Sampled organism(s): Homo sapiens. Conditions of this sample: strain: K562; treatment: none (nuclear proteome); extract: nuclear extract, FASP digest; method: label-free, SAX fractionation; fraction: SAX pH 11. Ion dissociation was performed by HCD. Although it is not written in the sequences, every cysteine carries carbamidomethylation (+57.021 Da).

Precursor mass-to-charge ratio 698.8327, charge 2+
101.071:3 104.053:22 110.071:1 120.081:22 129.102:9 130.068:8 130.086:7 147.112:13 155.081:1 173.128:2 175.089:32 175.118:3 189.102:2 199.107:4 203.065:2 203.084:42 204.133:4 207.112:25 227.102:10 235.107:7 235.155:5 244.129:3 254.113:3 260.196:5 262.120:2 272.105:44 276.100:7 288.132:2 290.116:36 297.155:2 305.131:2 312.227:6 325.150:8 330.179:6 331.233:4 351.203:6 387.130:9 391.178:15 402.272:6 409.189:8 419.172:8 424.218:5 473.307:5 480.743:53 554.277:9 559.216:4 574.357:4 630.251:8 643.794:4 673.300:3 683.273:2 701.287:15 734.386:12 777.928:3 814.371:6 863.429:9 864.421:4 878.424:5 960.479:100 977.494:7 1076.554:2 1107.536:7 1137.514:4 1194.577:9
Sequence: MASFPECTAAAIK
Certainty: 99%
Modifications: only the fixed ones
Calculated mass: 1395.6527 Da
Precursor error: -1.3 ppm
Cleavages seen: 11 of 12
Taxon: Homo sapiens
Precursor neutral mass: 1395.651 Da
Order taken from the database: M1-A2
Matched peaks:
Imm-M	104.053
Imm-F	120.081
y1-H2O	129.102
y1-NH3	130.086
y1	147.112
a2	175.089
int(PE-CO)	199.107
b2	203.084
int(SF-CO)	207.112
int(PE)	227.102
int(SF)	235.107
int(TAA)	244.129
y2	260.196
a3	262.120
b3-H2O	272.105
b3	290.116
y3	331.233
int(PEC)	387.130
y4	402.272
b4-H2O	419.172
y5	473.307
y9(2+)	480.743
y10(2+)	554.277
int(PECTA)	559.216
y6	574.357
int(PECTAA)	630.251
y7	734.386
y8	863.429
y9	960.479
y11	1194.577